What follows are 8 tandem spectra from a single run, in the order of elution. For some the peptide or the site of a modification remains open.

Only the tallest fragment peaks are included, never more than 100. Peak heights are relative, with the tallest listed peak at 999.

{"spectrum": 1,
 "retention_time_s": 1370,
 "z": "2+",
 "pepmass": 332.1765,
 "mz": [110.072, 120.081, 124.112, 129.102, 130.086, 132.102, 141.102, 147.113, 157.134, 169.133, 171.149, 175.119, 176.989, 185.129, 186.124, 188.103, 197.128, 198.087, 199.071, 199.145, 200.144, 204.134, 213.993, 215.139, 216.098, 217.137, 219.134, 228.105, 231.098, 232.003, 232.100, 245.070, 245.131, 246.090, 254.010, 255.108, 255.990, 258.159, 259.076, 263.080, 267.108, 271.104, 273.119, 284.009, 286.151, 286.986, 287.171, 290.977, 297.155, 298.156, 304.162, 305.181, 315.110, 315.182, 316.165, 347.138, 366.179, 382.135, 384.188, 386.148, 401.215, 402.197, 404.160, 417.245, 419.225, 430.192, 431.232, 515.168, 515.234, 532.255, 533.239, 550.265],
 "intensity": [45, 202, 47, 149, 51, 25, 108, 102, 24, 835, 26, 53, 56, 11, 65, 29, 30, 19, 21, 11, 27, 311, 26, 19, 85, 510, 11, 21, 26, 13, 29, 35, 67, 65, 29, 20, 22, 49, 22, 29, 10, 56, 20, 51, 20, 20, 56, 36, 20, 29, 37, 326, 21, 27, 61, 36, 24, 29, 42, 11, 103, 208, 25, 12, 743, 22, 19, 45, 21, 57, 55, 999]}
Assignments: 147.11 [y1 +K]; 204.13 [y2 +G]; 305.18 [y3 +T]; 419.23 [y4 +N]; 550.27 [y5 +M]; 245.13 [b2 +LM]; 129.10 [y1-H2O]; 130.09 [y1-NH3]; 186.12 [y2-H2O]; 287.17 [y3-H2O]; 401.22 [y4-H2O]; 402.20 [y4-NH3]; 532.26 [y5-H2O]; 533.24 [y5-NH3]; 217.14 [a2]; 188.10 [NT-CO internal]; 198.09 [NT-H2O internal]; 216.10 [NT internal]; 246.09 [MN internal]; 255.11 [NTG-H2O internal]; 273.12 [NTG internal]; 347.14 [MNT internal]; 404.16 [MNTG internal]
Peptide: LMNTGK
How sure: high
Chemical formula: C27H50N8O9S; Precursor error: -5.6 ppm; Matched intensity: 62%

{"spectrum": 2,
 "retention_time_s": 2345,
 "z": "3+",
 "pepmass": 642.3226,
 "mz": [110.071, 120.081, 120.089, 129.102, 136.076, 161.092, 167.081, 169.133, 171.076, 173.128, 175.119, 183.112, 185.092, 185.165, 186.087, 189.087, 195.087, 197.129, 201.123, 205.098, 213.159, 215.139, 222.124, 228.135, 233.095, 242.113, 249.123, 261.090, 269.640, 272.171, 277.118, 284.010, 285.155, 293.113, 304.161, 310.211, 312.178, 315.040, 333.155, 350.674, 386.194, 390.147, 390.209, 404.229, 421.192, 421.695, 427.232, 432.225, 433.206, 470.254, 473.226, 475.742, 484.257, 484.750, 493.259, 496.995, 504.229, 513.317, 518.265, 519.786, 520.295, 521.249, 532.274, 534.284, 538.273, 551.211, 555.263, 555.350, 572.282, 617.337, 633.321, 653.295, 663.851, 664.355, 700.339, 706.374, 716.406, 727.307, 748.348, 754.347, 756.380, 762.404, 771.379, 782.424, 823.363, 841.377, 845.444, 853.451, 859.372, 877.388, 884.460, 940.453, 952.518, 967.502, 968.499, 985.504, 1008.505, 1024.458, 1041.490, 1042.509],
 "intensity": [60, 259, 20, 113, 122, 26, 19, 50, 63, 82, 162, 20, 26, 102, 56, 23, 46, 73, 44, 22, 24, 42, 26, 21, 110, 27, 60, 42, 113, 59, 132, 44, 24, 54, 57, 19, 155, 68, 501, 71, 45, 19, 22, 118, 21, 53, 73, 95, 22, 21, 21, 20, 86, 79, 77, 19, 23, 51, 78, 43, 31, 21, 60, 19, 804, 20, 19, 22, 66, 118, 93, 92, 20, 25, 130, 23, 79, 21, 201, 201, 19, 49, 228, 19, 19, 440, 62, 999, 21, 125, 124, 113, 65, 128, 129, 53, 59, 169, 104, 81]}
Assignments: 175.12 [y1 +R]; 312.18 [y2 +H]; 538.27 [y4 +PE]; 269.64 [y4(2+)]; 653.30 [y5 +D]; 754.35 [y6 +T]; 841.38 [y7 +S]; 421.19 [y7(2+)]; 940.45 [y8 +V]; 1041.49 [y9 +T]; 521.25 [y9(2+)]; 572.28 [b5]; 700.34 [b6 +Q]; 350.67 [b6(2+)]; 771.38 [b7 +A]; 386.19 [b7(2+)]; 884.46 [b8 +L]; 985.50 [b9 +T]; 493.26 [b9(2+)]; 823.36 [y7-H2O]; 1024.46 [y9-NH3]; 555.26 [b5-NH3]; 967.50 [b9-H2O]; 484.26 [b9-H2O(2+)]; 484.75 [b9-NH3(2+)]; 534.28 [b10-NH3(2+)]; 161.09 [ST-CO internal]; 171.08 [ST-H2O internal]; 173.13 [TV-CO internal]; 183.11 [TV-H2O internal]; 189.09 [ST internal]; 197.13 [LT-H2O internal]; 201.12 [TV internal]; 205.10 [GF internal]; 215.14 [LT internal]; 404.23 [FKQ internal]; 110.07 [H immonium]; 120.08 [F immonium]; 968.50 [b9-H2O M+1]
Peptide: (-17.03)-QGFKQQALTVSTDPEHR
How sure: high
Chemical formula: C83H129N25O28; Precursor error: +1.1 ppm; Matched intensity: 49%

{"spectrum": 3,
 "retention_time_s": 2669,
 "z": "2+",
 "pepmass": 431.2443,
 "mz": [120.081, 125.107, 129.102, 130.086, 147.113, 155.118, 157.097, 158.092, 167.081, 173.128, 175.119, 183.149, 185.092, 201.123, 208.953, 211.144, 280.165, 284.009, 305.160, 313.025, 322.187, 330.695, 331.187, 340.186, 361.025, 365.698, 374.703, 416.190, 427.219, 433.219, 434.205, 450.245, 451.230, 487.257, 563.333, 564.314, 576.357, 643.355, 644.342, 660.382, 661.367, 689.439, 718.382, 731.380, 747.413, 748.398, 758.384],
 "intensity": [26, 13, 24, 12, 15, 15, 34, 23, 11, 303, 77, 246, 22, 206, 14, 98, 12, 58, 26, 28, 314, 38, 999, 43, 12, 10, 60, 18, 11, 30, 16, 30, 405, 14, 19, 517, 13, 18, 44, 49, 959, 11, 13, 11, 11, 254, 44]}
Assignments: 175.12 [y1 +R]; 322.19 [y2 +F]; 451.23 [y3 +Q(+0.98)]; 564.31 [y4 +L]; 661.37 [y5 +P]; 331.19 [y5(2+)]; 748.40 [y6 +S]; 374.70 [y6(2+)]; 201.12 [b2 +IS]; 158.09 [y1-NH3]; 305.16 [y2-NH3]; 433.22 [y3-H2O]; 434.21 [y3-NH3]; 644.34 [y5-NH3]; 365.70 [y6-H2O(2+)]; 280.17 [b3-H2O]; 173.13 [a2]; 157.10 [SP-CO internal]; 167.08 [SP-H2O internal]; 183.15 [PL-CO internal]; 185.09 [SP internal]; 211.14 [PL internal]; 340.19 [PLQ(+0.98) internal]; 427.22 [SPLQ(+0.98) internal]; 487.26 [PLQ(+0.98)F internal]; 120.08 [F immonium]
Peptide: ISPLQ(+0.98)FR
How sure: high
Chemical formula: C40H64N10O11; Precursor error: -1.8 ppm; Matched intensity: 91%

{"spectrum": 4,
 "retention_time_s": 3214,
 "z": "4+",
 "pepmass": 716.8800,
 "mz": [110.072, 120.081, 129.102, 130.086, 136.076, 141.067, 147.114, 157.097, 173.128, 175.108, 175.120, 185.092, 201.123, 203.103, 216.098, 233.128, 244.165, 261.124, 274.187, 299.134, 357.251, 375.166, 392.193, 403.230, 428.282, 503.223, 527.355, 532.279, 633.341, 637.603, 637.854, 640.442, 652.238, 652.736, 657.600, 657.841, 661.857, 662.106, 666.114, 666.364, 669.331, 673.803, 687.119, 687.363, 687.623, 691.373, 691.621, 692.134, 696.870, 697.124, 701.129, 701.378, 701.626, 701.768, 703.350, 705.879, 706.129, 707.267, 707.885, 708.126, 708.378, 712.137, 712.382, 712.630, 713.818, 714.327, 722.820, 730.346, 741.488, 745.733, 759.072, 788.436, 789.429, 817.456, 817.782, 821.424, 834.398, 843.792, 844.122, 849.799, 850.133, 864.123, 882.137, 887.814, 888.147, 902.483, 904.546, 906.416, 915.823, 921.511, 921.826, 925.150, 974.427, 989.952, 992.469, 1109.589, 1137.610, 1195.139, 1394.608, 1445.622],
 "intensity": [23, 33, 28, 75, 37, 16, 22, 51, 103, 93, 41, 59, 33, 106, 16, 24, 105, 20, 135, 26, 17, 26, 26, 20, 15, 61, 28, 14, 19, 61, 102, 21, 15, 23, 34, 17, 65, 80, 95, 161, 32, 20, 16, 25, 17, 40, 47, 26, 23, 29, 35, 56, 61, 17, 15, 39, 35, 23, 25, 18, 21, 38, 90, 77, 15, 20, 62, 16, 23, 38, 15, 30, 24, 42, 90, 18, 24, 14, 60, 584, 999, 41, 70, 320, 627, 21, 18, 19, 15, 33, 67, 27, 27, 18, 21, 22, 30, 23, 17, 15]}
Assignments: 175.12 [y1 +R]; 274.19 [y2 +V]; 403.23 [y3 +E]; 532.28 [y4 +E]; 669.33 [y5 +H]; 1109.59 [y9]; 633.34 [y10(2+) +R]; 902.48 [y14(2+)]; 817.78 [y19(3+)]; 850.13 [y20(3+) +P]; 888.15 [y21(3+) +N]; 921.83 [y22(3+) +T]; 691.62 [y22(4+)]; 203.10 [b2 +TT]; 821.42 [b20(3+)]; 185.09 [b2-H2O]; 299.13 [b3-H2O]; 175.11 [a2]; 712.38 [parent-H2O(4+)]; 712.63 [parent-NH3(4+)]; 216.10 [TN internal]; 110.07 [H immonium]; 120.08 [F immonium]; 136.08 [Y immonium]
Peptide: TTNPSKYIRFIYN(+0.98)RVVLEHEEVR
How sure: medium
Alternatives: TTN(+0.98)PSKYIRFIYNRVVLEHEEVR [very low]
Too few site-determining ions to place the modification firmly.

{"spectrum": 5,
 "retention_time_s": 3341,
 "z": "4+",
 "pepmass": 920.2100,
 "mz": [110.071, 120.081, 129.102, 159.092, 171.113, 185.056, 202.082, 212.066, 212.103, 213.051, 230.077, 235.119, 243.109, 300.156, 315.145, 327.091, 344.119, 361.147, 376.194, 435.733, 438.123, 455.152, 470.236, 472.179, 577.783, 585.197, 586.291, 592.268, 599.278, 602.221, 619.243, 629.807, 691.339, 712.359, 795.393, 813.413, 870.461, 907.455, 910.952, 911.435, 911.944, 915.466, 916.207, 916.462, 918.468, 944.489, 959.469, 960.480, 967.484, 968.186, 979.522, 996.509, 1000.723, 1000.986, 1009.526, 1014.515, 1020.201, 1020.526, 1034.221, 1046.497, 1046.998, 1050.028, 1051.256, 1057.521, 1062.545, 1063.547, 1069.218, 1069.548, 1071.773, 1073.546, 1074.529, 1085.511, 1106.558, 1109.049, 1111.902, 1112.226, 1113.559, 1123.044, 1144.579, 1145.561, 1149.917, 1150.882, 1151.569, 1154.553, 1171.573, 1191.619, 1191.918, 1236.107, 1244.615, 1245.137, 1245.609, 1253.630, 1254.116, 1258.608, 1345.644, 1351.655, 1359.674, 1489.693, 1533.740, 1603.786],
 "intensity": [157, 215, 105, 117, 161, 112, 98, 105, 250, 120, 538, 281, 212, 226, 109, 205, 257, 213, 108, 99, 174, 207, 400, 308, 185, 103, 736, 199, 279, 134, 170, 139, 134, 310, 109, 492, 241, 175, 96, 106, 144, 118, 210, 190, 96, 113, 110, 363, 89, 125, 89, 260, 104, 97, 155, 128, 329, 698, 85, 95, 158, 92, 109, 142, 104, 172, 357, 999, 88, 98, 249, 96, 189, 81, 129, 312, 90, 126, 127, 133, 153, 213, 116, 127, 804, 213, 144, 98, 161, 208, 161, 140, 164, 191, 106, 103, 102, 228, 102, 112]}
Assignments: 470.24 [y4]; 599.28 [y5 +E]; 712.36 [y6 +L]; 813.41 [y7 +T]; 960.48 [y8 +F]; 1074.53 [y9 +N]; 1171.57 [y10 +P]; 586.29 [y10(2+)]; 1258.61 [y11 +S]; 629.81 [y11(2+)]; 1345.64 [y12 +S]; 1489.69 [y14 +GS]; 996.51 [y27(3+)]; 1020.20 [y28(3+) +A]; 1069.22 [y29(3+) +F]; 1111.90 [y30(3+) +Q]; 1149.92 [y31(3+) +N]; 230.08 [b2 +DN]; 344.12 [b3 +N]; 472.18 [b4 +Q]; 619.24 [b5 +F]; 1533.74 [b14]; 1253.63 [b23(2+)]; 129.10 [y1-H2O]; 795.39 [y7-H2O]; 1154.55 [y10-NH3]; 577.78 [y10-NH3(2+)]; 1063.55 [y19-H2O(2+)]; 212.07 [b2-H2O]; 213.05 [b2-NH3]; 327.09 [b3-NH3]; 455.15 [b4-NH3]; 602.22 [b5-NH3]; 1244.62 [b23-H2O(2+)]; 202.08 [a2]; 915.47 [parent-H2O(4+)]; 171.11 [LG internal]; 212.10 [PN internal]; 243.11 [NQ internal]; 300.16 [LEG internal]; 315.15 [WQ internal]; 110.07 [H immonium]; 120.08 [F immonium]; 159.09 [W immonium]; 1069.55 [y29(3+) M+1]
Peptide: DNNQFASASLDRTIKVWQLGSSSPNFTLEGHEK at M+1
How sure: medium
Alternatives: DNNQFASASLDRTIKVWQ(+0.98)LGSSSPNFTLEGHEK [very low]

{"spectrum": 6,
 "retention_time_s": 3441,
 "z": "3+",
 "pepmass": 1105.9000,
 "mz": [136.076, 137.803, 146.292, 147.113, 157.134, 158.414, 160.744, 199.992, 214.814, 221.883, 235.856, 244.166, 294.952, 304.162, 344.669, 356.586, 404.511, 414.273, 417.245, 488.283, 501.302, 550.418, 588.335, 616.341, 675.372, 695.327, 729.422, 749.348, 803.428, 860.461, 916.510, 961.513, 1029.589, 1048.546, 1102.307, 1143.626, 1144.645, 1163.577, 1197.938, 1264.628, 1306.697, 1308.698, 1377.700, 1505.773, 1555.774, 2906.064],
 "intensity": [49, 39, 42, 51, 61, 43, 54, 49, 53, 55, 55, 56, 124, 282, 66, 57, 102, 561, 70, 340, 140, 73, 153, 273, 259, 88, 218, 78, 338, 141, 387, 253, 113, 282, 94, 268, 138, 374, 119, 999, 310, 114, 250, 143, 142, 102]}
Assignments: 147.11 [y1 +K]; 414.27 [y4 +PAV]; 501.30 [y5 +S]; 588.34 [y6 +S]; 675.37 [y7 +S]; 803.43 [y8 +Q]; 916.51 [y9 +L]; 1029.59 [y10 +L]; 1143.63 [y11 +N]; 1306.70 [y12 +Y]; 136.08 [Y immonium]
Peptide: (+42.01)-VC(+57.02)HANPSERARFIRC(+57.02)IYNLLQSSSPAVK
How sure: fairly high
Chemical formula: C143H231N45O42S2; Precursor error: +0.5 ppm; Matched intensity: 33%

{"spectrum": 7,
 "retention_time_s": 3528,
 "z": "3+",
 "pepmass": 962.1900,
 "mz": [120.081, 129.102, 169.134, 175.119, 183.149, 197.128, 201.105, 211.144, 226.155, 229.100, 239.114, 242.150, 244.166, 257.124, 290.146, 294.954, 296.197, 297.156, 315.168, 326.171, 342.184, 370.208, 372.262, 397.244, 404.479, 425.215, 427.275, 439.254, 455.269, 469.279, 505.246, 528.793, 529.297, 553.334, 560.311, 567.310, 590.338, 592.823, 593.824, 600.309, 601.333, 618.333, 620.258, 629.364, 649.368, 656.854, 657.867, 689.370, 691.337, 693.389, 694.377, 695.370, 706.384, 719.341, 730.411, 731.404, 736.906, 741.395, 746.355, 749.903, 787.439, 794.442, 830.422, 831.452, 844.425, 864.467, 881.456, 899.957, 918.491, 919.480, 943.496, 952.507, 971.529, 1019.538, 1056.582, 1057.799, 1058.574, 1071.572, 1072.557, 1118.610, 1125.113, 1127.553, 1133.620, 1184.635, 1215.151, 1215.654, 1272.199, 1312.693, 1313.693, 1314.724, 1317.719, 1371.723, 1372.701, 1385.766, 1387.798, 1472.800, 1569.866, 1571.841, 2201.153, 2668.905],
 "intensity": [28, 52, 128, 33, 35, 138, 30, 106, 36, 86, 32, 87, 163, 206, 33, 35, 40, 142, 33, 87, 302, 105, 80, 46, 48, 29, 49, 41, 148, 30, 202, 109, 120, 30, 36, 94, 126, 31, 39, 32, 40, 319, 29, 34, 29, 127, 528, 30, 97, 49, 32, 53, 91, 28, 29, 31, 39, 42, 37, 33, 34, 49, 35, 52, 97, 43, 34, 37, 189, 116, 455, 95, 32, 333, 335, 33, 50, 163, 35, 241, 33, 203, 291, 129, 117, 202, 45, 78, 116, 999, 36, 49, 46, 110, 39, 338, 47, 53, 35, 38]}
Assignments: 244.17 [y2 +PK]; 372.26 [y3 +K]; 629.36 [y5 +QE]; 730.41 [y6 +T]; 831.45 [y7 +T]; 918.49 [y8 +S]; 1019.54 [y9 +T]; 1118.61 [y10 +V]; 1314.72 [y12 +PV]; 657.87 [y12(2+)]; 1385.77 [y13 +A]; 693.39 [y13(2+)]; 1472.80 [y14 +S]; 736.91 [y14(2+)]; 1133.62 [y21(2+)]; 1215.15 [y22(2+) +Y]; 211.14 [b2 +LP]; 342.18 [b3 +M]; 455.27 [b4 +L]; 618.33 [b5 +Y]; 844.43 [b7 +PE]; 943.50 [b8 +V]; 1056.58 [b9 +I]; 1184.64 [b10 +Q]; 1312.69 [b11 +Q]; 129.10 [y1-H2O]; 226.16 [y2-H2O]; 242.15 [y4-H2O(2+)]; 1125.11 [y21-NH3(2+)]; 183.15 [a2]; 427.28 [a4]; 590.34 [a5]; 169.13 [PV-CO internal]; 197.13 [PV internal]; 201.11 [PM-CO internal]; 229.10 [PM internal]; 257.12 [QQ internal]; 296.20 [PVV internal]; 297.16 [QVS-H2O internal]; 315.17 [QVS internal]; 326.17 [PEV internal]; 370.21 [IQQ internal]; 397.24 [PVVT internal]; 439.25 [PEVI internal]; 469.28 [VIQQ internal]; 505.25 [PMLY internal]; 695.37 [PEVIQQ internal]; 1215.65 [y22(2+) M+1]; 1313.69 [b11 M+1]
Peptide: LPMLYPEVIQQVSAPVVTSTTQEKPK at M+1
How sure: fairly high
Chemical formula: C130H215N31O40S; Matched intensity: 74%

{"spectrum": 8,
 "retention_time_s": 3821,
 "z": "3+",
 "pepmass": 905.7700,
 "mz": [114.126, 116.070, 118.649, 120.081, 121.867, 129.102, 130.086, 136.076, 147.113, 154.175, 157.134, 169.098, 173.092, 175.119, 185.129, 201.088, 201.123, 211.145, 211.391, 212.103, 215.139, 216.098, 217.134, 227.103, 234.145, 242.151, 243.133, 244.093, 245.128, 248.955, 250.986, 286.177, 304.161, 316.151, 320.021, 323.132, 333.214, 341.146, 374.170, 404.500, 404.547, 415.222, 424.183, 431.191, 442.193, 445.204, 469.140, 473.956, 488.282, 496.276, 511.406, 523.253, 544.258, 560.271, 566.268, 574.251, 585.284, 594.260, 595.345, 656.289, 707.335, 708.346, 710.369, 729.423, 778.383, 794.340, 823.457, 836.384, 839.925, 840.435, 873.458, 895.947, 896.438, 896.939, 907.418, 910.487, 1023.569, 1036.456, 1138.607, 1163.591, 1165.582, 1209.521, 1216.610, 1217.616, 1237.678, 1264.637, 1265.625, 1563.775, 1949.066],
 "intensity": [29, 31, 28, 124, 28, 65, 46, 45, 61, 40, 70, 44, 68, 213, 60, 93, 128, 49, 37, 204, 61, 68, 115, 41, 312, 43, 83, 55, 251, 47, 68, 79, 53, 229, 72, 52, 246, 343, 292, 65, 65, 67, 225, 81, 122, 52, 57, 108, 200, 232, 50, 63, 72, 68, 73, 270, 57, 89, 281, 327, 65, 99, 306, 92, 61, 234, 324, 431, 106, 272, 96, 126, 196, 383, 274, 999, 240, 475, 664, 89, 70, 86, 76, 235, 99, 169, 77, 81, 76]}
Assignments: 147.11 [y1 +K]; 234.15 [y2 +S]; 333.21 [y3 +V]; 496.28 [y4 +Y]; 595.35 [y5 +V]; 710.37 [y6 +D]; 823.46 [y7 +L]; 910.49 [y8 +S]; 1023.57 [y9 +I]; 1138.61 [y10 +D]; 1237.68 [y11 +V]; 840.44 [y15(2+)]; 201.09 [b2 +AE]; 445.20 [b4 +PF]; 574.25 [b5 +E]; 794.34 [b7 +GY]; 907.42 [b8 +L]; 1036.46 [b9 +E]; 129.10 [y1-H2O]; 130.09 [y1-NH3]; 895.95 [y16-H2O(2+)]; 896.44 [y16-NH3(2+)]; 173.09 [a2]; 201.12 [TV internal]; 215.14 [LE-CO internal]; 217.13 [PF-CO internal]; 227.10 [EP internal]; 243.13 [LE internal]; 245.13 [PF internal]; 316.15 [TVD internal]; 374.17 [EPF internal]; 415.22 [VDIS internal]; 431.19 [PFEG internal]; 707.34 [PFEGYL internal]; 120.08 [F immonium]; 136.08 [Y immonium]; 896.94 [y16-NH3(2+) M+1]
Peptide: AEPFEGYLEPN(+0.98)ETVDISLDVYVSK
How sure: medium
Alternatives: AEPFEGYLEPNETVDISLDVYVSK at M+1 [very low]
The extra dalton could be deamidation or an isotope peak.

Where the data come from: Origin (species): Homo sapiens. The digestion used trypsin. Which fragmentation method? HCD.